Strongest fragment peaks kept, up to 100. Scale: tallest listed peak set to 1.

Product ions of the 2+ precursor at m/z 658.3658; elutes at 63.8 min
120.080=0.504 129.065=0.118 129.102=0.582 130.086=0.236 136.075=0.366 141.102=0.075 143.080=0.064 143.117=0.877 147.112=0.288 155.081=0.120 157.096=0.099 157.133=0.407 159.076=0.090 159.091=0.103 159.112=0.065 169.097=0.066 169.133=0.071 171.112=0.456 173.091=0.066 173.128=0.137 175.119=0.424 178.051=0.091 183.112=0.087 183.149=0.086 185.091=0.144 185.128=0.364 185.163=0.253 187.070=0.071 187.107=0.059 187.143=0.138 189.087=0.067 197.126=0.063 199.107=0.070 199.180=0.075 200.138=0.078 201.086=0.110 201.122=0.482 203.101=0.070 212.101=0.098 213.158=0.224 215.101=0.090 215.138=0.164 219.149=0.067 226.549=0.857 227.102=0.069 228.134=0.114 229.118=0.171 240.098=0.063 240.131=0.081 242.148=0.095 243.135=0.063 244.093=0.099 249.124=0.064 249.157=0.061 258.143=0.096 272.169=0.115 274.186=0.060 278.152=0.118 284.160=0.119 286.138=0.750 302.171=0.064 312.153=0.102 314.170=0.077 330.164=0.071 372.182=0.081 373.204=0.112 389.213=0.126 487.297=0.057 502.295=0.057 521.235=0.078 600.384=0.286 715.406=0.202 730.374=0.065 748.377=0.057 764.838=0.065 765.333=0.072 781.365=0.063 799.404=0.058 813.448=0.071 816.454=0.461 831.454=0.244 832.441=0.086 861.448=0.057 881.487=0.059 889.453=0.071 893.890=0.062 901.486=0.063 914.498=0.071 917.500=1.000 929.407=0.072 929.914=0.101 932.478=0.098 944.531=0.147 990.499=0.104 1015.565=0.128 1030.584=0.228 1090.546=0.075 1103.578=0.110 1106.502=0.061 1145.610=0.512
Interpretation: AVDITTDLNVVR (99%)
Chemical formula: C56H98N16O20 | Theoretical neutral mass: 1314.7143 Da | Cleavages seen: 9 of 11 | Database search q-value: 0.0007 | Residues whose order the peaks leave open: A1-V2, N9-V10
Ion assignments: {"a2": 143.117, "b2": 171.112, "y1": 175.119, "a3": 258.143, "y2": 274.186, "b3": 286.138, "internal DIT-H2O": 312.153, "internal DIT": 330.164, "y4": 487.297, "y5": 600.384, "y6": 715.406, "y7": 816.454, "y8": 917.500, "y9": 1030.584, "y10": 1145.610}

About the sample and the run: Proteins run on SDS-PAGE (short or long migration), excised from a single band, with or without cysteine reduction/alkylation, trypsin digestion; Orbitrap Exploris 480 data-dependent acquisition. Conditions of this sample: material: tomb wall material. The protein sample was treated with trypsin for digestion. Instrument | Orbitrap Exploris 480.